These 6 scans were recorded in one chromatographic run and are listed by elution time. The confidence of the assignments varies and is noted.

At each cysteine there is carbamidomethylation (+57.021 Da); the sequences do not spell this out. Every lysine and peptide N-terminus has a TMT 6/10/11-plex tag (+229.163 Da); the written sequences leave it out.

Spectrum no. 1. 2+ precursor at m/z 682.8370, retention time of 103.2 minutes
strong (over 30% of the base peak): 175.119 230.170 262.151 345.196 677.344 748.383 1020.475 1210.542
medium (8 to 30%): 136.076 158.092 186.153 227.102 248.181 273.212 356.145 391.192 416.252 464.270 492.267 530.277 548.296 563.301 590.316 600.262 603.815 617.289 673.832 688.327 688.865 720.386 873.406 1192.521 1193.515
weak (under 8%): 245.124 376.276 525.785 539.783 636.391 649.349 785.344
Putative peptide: DFANAPEESR
Estimated confidence: 99%
Annotation:
158.092	y1-NH3
175.119	y1
227.102	internal PE
230.170	tag ion
245.124	y2-NH3
262.151	y2
345.196	b1
356.145	internal PEE
391.192	y3
464.270	a2
492.267	b2
563.301	b3
600.262	y5-NH3
617.289	y5
649.349	a4
673.832	parent-H2O^2+
677.344	b4
688.327	y6
720.386	a5
748.383	b5
785.344	y7-NH3
873.406	y8
1020.475	y9

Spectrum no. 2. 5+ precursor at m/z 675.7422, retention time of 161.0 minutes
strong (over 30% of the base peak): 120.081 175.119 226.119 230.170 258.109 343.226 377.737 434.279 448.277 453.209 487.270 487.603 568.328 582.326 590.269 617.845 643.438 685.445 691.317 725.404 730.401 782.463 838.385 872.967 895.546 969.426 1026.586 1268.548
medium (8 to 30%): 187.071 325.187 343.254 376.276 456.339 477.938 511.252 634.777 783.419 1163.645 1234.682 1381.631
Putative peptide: LLEM(ox)NLMHAPQVADAILGNQMFTHYDR as its M+1 isotope
Estimated confidence: 70%
Alternatives: LLEMNLM(ox)HAPQVADAILGNQMFTHYDR as its M+1 isotope (20%); none of these (10%)
Annotation, taking the likeliest candidate:
120.081	Imm-F
175.119	y1
230.170	tag ion
258.109	internal ADA
325.187	internal PQV
343.254	b1
453.209	y3
456.339	b2
511.252	internal PQVAD
590.269	y4
634.777	y10^2+
691.317	y5
782.463	b5-CH4SO
838.385	y6
895.546	b6-CH4SO
969.426	y7
1026.586	b7-CH4SO
1163.645	b8-CH4SO
1234.682	b9-CH4SO
1268.548	y10
1381.631	y11

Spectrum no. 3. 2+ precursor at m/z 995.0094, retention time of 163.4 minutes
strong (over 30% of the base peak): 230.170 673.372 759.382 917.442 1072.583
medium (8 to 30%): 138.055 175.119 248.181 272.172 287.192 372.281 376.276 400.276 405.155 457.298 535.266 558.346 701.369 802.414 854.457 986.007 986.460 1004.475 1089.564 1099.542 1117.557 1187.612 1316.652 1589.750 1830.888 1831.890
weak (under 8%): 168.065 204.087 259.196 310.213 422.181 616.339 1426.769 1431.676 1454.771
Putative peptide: GLGTDEDSLIE(-h2o)IICSR
Estimated confidence: 85%
Alternatives: none of these (15%)
Annotation:
175.119	y1
230.170	tag ion
259.196	a1
287.192	b1
372.281	a2
400.276	b2
405.155	y3-NH3
422.181	y3
457.298	b3
535.266	y4
558.346	b4
673.372	b5
759.382	y6
802.414	b6
854.457	y7-H2O
917.442	b7
986.007	parent-H2O^2+
986.460	b8-H2O
1004.475	b8
1072.583	y9
1089.564	a9
1099.542	b9-H2O
1117.557	b9
1187.612	y10
1316.652	y11
1426.769	a12
1431.676	y12
1454.771	b12
1589.750	y14

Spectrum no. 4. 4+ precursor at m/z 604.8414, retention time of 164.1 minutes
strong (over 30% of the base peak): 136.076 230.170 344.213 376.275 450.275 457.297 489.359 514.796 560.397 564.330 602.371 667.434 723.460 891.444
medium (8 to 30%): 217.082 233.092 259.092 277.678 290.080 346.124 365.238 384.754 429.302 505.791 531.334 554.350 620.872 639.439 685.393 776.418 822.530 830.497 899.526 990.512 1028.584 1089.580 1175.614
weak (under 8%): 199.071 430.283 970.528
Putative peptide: NLPIYSENIIEM(ox)YRGK as its M+2 isotope
Estimated confidence: 50%
Alternatives: none of these (50%)
Annotation:
136.076	Imm-Y
230.170	tag ion
344.213	b1
376.275	y1
429.302	a2
457.297	b2
554.350	b3
639.439	a4
667.434	b4
830.497	b5
899.526	b6-H2O

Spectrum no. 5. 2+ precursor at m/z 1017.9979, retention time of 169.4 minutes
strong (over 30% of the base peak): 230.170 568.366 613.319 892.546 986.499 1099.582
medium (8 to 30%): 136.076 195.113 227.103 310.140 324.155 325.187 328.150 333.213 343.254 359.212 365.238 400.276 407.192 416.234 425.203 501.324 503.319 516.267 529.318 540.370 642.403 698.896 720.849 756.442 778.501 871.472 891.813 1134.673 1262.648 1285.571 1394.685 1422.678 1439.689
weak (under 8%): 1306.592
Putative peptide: EGILNDDIYCPPETAV
Estimated confidence: 99%
Annotation:
136.076	Imm-Y
195.113	internal PP
227.103	internal PE
230.170	tag ion
310.140	internal PET-H2O
324.155	internal PPE
328.150	internal PET
359.212	b1
416.234	b2
425.203	internal PPET
501.324	a3
516.267	y5
529.318	b3
613.319	y6
642.403	b4
756.442	b5
871.472	b6
986.499	b7
1099.582	b8
1262.648	b9
1394.685	a10
1422.678	b10

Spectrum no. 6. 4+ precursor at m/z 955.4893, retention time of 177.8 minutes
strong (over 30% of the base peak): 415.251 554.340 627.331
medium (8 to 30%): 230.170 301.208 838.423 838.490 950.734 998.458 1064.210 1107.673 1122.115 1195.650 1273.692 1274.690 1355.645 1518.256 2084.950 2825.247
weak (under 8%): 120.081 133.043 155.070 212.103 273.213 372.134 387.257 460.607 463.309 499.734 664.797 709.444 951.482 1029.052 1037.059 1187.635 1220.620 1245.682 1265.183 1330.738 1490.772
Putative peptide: ANPDPNCCLGVFGLSLYTTERDLREVFSK as its M+2 isotope
Estimated confidence: 90%
Annotation:
120.081	Imm-F
133.043	Imm-C(cam)
212.103	internal NP
230.170	tag ion
273.213	a1
301.208	b1
372.134	internal PNC
387.257	a2
415.251	b2
463.309	y2
554.340	y7^2+
627.331	b4
709.444	y4
838.423	b6
838.490	y5
950.734	parent-NH3^4+
998.458	b7
1037.059	y15^2+
1064.210	y25^3+
1107.673	y7
1122.115	y17^2+
1195.650	y18^2+
1265.183	y20-NH3^2+
1273.692	y20^2+
1355.645	b22^2+

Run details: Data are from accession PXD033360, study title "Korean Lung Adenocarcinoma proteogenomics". Organism(s): Homo sapiens. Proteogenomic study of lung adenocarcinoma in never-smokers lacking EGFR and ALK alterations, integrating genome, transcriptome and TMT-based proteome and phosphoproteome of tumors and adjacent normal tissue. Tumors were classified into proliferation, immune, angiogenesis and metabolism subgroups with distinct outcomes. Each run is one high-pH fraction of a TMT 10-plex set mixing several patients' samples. The sample: material: lung tissue; clinical group: never-smoker lung adenocarcinoma without EGFR or ALK alteration; extract: tryptic peptides, high-pH reversed-phase fraction, global proteome; fraction: 13. Proteolysis: trypsin. Fragmentation: HCD; instrument: Q Exactive.